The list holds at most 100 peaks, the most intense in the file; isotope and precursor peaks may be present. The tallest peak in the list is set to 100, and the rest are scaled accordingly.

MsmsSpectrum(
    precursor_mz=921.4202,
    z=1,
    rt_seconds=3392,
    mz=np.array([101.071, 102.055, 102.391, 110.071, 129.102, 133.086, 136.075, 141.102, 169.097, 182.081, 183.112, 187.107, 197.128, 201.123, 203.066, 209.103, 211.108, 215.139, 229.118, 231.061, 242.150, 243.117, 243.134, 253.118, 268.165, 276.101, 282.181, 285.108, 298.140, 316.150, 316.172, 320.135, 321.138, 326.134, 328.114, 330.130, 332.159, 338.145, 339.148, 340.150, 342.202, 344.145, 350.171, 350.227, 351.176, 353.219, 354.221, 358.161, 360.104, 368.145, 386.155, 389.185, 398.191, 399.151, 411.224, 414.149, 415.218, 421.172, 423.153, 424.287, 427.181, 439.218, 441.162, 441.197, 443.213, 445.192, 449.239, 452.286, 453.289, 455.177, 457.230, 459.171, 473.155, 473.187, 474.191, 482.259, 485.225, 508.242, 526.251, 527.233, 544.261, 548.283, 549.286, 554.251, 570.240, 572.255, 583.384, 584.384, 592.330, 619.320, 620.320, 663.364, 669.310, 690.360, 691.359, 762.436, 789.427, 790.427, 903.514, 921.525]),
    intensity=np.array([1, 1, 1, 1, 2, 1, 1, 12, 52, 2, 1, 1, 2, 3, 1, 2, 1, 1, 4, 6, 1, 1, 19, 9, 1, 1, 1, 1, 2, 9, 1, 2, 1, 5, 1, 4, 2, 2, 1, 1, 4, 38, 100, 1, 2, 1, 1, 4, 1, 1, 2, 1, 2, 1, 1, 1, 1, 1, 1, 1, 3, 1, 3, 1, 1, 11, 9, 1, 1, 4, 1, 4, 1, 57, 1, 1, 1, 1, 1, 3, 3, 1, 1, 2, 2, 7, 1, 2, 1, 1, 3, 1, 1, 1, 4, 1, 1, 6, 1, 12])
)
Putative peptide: DDLEVPAY
Confidence: very high, 99%
Could also be: none
Mods: none; Elemental formula: C41H60N8O16; Theoretical neutral mass: 920.4127 Da; Precursor error: +0.2 ppm; Explained intensity: 78%; Cleavages seen: 6 of 7; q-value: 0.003; Order not fixed by the main ion series: none
Fragment assignments: 350.171 y3+, 473.187 b4+, 169.097 int(PA), 344.145 b3+, 243.134 int(LE), 141.102 int(PA-CO), 445.192 a4+, 316.150 a3+, 253.118 y2+, 449.239 y4+, 572.255 b5+, 231.061 b2+, 342.202 int(LEV), 455.177 b4-H2O+, 358.161 int(DLE), 229.118 int(DL), 691.359 y6+, 544.261 a5+, 201.123 int(DL-CO), 182.081 y1+, 197.128 int(VP), 332.159 y3-H2O+, 351.176 y3+ 13C, 136.075 immonium Y, 457.230 int(DLEV), 669.310 b6+, 474.191 b4+ 13C, 268.165 int(VPA), 215.139 int(LE-CO), 102.055 immonium E, 203.066 a2+, 340.150 int(DLE-H2O)

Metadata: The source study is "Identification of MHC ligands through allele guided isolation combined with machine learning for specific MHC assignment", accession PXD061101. Source species: Homo sapiens. Experimental condition: strain: LP-1; material: cell line MHC class I immunopeptides; extract: 50% acetonitrile C18 elution. Which protease was used? None; the peptides were measured undigested. MS2 spectra: HCD, acquired on Q Exactive.